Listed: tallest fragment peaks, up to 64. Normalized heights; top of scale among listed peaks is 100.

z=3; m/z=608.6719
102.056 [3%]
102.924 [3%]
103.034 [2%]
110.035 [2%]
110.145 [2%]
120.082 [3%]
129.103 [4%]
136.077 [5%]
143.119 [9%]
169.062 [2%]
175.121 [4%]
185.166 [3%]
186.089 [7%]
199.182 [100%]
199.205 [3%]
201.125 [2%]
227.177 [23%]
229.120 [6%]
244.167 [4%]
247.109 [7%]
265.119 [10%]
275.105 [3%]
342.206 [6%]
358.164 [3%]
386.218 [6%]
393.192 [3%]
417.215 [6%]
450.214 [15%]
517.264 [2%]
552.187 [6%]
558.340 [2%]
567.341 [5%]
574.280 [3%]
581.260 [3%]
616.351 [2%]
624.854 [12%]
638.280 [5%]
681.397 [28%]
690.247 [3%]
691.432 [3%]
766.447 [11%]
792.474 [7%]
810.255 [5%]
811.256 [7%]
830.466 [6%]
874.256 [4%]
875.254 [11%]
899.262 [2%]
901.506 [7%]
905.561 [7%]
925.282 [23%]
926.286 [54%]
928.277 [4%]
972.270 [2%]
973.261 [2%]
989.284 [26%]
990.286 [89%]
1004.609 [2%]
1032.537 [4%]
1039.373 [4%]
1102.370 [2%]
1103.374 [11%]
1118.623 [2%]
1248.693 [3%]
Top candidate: EYGIIDEVLTYRKPK
ID confidence: 99%
Calculated mass: 1822.9829 Da
Precursor error: +6.0 ppm
Protein match: ATP-dependent Clp protease proteolytic subunit (clpP, A0A1M6IYQ1)
Location: 183-197
Measured neutral mass: 1822.994 Da
Ion assignments:
244.17 y2
691.43 y5
792.47 y6
905.56 y7
1004.61 y8
567.34 y9++
1248.69 y10
624.85 y10++
681.40 y11++
766.45 y13++
1032.54 b9
129.10 y1-H2O
558.34 y9-H2O++
616.35 y10-NH3++
275.11 b2-H2O
102.06 a1
265.12 a2
136.08 immonium Y

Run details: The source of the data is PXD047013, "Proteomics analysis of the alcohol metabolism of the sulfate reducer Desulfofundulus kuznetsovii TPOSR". This sample is of Desulfofundulus sp. TPOSR origin. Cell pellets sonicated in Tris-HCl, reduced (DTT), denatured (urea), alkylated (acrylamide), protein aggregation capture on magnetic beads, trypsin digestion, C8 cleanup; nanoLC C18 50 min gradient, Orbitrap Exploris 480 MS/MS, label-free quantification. Sample conditions: strain: TPOSR (DSM 110707); genome: GCF_011393055.1; material: cells; treatment: methanol (20 mM) as electron donor; time: mid-exponential phase. Proteins were digested with trypsin. Mass spectrometer: Orbitrap Exploris 480. Fragmentation method: HCD.